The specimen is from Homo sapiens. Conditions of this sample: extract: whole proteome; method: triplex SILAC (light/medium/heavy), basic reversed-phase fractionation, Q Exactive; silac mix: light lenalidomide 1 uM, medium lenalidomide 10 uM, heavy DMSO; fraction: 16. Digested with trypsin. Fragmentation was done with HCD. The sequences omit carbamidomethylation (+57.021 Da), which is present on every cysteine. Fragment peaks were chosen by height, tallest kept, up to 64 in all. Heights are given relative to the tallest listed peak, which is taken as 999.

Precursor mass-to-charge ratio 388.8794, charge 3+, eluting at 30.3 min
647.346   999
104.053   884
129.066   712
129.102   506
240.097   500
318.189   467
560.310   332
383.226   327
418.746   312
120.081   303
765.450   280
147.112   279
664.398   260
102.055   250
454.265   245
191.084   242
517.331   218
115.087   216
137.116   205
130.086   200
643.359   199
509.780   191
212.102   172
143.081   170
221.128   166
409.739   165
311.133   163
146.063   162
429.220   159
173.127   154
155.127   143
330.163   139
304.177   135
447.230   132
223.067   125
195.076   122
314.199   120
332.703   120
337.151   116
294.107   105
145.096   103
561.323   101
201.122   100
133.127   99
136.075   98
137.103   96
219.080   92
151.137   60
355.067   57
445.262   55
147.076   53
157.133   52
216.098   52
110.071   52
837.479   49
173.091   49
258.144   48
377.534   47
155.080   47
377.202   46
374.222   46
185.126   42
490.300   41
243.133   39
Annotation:
147.112	y1+ +K
517.331	y4+ +KLE
664.398	y5+ +F
332.703	y5++
765.450	y6+ +T
383.226	y6++
418.746	y7++ +A
454.265	y8++ +A
129.102	y1-H2O+
130.086	y1-NH3+
258.144	y2-H2O+
374.222	y6-H2O++
409.739	y7-H2O++
445.262	y8-H2O++
509.780	y9-NH3++
240.097	b2-H2O+
311.133	b3-H2O+
102.055	a1+
490.300	TFKL internal
120.081	F immonium
Proposed peptide: EQAATFKLEK
Chance of being right: 99%
Other candidates: none
Calculated monoisotopic mass: 1163.6186 Da | Share of listed intensity explained: 37% | Cleavages seen: 6 of 9 | Protein's organism: Homo sapiens | Neutral mass: 1163.616 Da | Order taken from the database: E1-Q2, K7-E9